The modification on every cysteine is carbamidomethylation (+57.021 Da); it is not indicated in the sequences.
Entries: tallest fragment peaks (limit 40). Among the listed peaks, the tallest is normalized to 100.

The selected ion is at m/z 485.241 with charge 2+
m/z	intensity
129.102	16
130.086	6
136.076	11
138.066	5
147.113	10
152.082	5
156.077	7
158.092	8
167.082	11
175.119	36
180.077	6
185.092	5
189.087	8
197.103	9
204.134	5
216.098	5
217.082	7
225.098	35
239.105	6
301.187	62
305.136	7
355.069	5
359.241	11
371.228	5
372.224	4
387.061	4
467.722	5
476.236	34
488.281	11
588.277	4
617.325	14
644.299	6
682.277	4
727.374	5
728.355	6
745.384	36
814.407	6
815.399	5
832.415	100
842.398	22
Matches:
  HSQEEALR (0.99)
PTMs: none; Molecular formula: C39H64N14O15; Theoretical neutral mass: 968.4676 Da; Protein: Pyridoxal kinase (PDXK, O00764); Position in protein: 163-170; Peptide ends: one end was not made by the enzyme; Residues the ladder does not order: none
Labelled peaks: 158.092 y1-NH3, 175.119 y1, 197.103 a2, 216.098 int SQ, 225.098 b2, 359.241 y3, 476.236 prec-H2O^2, 488.281 y4, 617.325 y5, 682.277 b6, 727.374 y6-H2O, 728.355 y6-NH3, 745.384 y6, 814.407 y7-H2O, 832.415 y7

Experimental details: Origin (species): Homo sapiens. The study asks how acute myeloid leukemia cells become resistant to venetoclax and gilteritinib, with RAS pathway stimulation as the suspected cause. Kinome profiling by multiplexed kinase inhibitor bead enrichment compared MOLM-14 cells with wild type or G12C-mutant NRAS, either treatment-naive or venetoclax resistant. Conditions of this sample: strain: MOLM-14; material: cells; genotype: NRAS G12C; extract: multiplexed kinase inhibitor bead enrichment. The peptides come from proteins digested with trypsin. These are HCD spectra acquired on Q Exactive HF.